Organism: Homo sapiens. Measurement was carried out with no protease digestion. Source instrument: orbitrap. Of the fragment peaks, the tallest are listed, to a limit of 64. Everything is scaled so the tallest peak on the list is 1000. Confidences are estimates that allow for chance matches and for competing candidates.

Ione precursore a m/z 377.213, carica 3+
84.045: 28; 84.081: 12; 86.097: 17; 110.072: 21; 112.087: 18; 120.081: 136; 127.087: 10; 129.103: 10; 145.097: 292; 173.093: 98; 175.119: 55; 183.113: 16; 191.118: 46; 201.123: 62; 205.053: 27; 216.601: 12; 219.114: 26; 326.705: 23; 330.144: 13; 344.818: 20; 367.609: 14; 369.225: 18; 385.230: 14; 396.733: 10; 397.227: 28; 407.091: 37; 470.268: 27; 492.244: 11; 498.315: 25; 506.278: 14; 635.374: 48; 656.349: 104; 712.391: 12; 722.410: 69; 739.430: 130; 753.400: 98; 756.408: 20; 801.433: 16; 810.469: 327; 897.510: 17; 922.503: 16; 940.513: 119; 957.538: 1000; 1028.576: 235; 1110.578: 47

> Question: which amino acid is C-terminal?
Arginine, written R.

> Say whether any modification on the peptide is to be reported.
No, there is none to report.

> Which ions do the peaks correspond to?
{"y1+ +R": 175.119, "y5++": 326.705, "y6+ +S": 739.430, "y7+ +A": 810.469, "y8+ +F": 957.538, "y9+ +A": 1028.576, "b2+ +TA": 173.093, "y3-NH3+": 385.230, "y4-NH3+": 498.315, "y5-NH3+": 635.374, "y6-NH3+": 722.410, "y7-H2O++": 396.733, "y7-NH3++": 397.227, "y8-NH3+": 940.513, "y8-H2O++": 470.268, "y9-NH3++": 506.278, "a2+": 145.097, "internal-AF-CO": 191.118, "internal-AF": 219.114, "imm. L/I": 86.097, "imm. H": 110.072, "imm. R-NH3": 112.087, "imm. F": 120.081}

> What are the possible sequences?
TAFASHIRAR, probability 0.99

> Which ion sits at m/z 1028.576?
Ion: y9+. m/z: 1028.576. Corresponds to the last 9 residues (AFASHIRAR), charge 1+.

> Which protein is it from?
Large ribosomal subunit protein mL53 (MRPL53, Q96EL3), residues 88 to 97.